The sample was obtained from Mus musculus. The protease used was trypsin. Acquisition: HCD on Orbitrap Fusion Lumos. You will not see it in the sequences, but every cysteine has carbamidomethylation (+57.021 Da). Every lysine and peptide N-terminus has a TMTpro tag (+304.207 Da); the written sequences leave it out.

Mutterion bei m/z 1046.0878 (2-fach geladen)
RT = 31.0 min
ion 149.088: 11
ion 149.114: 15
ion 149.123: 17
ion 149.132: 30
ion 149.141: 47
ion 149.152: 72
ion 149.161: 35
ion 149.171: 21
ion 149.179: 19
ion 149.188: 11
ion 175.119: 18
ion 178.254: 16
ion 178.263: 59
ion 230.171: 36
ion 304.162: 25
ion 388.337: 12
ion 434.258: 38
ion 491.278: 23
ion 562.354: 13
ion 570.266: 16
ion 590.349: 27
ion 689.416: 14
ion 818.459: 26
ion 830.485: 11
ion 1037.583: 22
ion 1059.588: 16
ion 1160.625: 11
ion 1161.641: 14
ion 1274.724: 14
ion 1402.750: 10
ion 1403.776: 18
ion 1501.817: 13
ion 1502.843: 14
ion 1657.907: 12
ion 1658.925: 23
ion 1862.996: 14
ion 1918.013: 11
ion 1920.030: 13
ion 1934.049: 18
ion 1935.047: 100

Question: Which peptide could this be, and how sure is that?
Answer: EGVVEITGKHEER (confidence 0.99)

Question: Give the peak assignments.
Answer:
175.12	y1+
304.16	y2+
434.26	b1+
491.28	b2+
562.35	a3+
570.27	y4+
590.35	b3+
689.42	b4+
818.46	b5+
1037.58	precursor-NH3++
1059.59	y6+
1160.63	y7+
1402.75	y9+
1501.82	y10+
1657.91	y12+